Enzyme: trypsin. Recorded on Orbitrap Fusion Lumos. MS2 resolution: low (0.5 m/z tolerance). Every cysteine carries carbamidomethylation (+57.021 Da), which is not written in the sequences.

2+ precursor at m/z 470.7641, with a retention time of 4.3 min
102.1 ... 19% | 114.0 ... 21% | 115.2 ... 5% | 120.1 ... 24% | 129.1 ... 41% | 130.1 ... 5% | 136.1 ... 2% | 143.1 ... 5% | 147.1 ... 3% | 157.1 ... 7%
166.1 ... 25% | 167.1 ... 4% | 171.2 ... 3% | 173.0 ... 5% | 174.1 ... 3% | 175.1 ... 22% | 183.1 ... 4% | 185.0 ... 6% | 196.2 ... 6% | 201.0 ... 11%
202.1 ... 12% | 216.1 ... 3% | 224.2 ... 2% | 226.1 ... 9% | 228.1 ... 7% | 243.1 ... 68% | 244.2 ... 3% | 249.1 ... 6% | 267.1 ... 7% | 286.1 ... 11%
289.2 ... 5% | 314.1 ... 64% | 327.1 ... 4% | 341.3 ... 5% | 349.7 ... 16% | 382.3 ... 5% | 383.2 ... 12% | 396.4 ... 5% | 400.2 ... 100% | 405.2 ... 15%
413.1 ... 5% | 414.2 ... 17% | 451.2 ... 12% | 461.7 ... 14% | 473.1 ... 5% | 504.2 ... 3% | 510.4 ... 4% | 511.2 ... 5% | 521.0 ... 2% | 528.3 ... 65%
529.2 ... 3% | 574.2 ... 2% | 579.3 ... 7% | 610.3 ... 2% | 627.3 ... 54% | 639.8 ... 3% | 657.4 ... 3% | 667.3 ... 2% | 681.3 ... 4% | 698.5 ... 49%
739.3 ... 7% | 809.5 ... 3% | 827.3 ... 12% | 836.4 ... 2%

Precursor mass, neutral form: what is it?
From (m/z − 1.00728) × 2 we get 939.514 Da.

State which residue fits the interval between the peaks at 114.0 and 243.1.
A residue mass of 129.0, that of glutamate (E), matches the observed gap of 129.1.

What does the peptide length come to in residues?
8 residues in total.

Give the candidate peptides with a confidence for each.
(+42.01)-AEAVKPQR - high, 99%

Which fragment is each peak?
[(114.0, "b1"), (157.1, "y1-H2O"), (175.1, "y1"), (243.1, "b2"), (286.1, "a3 or y2-NH3"), (314.1, "b3"), (349.7, "y6++"), (382.3, "y3-H2O"), (383.2, "y3-NH3"), (400.2, "y3"), (405.2, "y7-H2O++"), (413.1, "b4"), (414.2, "y7++"), (461.7, "prec-H2O++"), (528.3, "y4"), (529.2, "y4 iso1"), (627.3, "y5"), (698.5, "y6"), (809.5, "y7-H2O"), (827.3, "y7")]

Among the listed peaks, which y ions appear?
y1, y3, y4, y5, y6 and y7.

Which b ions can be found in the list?
b1, b2, b3 and b4.

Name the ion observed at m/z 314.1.
m/z: 314.1 | Ion: b3 | Description: the first 3 residues (AEA), charge 1+

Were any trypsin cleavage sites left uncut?
Zero.